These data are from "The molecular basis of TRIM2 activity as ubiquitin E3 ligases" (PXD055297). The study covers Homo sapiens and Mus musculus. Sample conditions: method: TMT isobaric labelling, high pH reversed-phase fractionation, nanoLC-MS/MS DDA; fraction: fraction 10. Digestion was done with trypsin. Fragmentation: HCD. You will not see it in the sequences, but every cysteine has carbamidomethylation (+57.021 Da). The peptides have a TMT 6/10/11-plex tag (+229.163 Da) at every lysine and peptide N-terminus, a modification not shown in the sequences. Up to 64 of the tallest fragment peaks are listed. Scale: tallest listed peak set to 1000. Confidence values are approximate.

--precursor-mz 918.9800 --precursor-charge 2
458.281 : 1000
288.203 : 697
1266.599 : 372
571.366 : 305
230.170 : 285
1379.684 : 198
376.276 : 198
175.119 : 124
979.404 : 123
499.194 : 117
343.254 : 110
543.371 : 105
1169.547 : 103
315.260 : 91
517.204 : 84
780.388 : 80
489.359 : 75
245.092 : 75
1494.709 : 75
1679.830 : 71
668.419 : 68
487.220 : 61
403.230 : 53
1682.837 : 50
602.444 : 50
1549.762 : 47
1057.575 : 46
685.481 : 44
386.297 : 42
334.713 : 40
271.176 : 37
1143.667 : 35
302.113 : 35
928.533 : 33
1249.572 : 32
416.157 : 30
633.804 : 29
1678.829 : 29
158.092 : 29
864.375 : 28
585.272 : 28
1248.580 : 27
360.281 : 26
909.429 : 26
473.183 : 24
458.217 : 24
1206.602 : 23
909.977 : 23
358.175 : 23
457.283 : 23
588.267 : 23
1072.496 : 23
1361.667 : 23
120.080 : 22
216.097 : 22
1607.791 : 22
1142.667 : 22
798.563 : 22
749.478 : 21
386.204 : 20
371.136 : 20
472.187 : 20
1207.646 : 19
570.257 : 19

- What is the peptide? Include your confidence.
  LDLPPYETFEDLR (99%)

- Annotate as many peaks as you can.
  458.281  b2
288.203  y2
1266.599  y10
571.366  b3
230.170  cleaved tag
1379.684  y11
175.119  y1
343.254  b1
543.371  a3
1169.547  y9
315.260  a1
780.388  y6
1494.709  y12
668.419  b4
487.220  PPYE internal
403.230  y3
1549.762  b11
1057.575  b7
271.176  y2-NH3
928.533  b6
1249.572  y10-NH3
633.804  y10++
158.092  y1-NH3
585.272  y9++
1248.580  y10-H2O
909.429  y7
909.977  parent-H2O++
358.175  PPY internal
588.267  PPYET internal
1072.496  y8
1361.667  y11-H2O
120.080  F immonium
386.204  y3-NH3

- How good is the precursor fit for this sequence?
  m/z calculated: 918.9827. Resulting error: -2.9 ppm.

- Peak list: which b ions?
  b1, b2, b3, b4, b6, b7 and b11.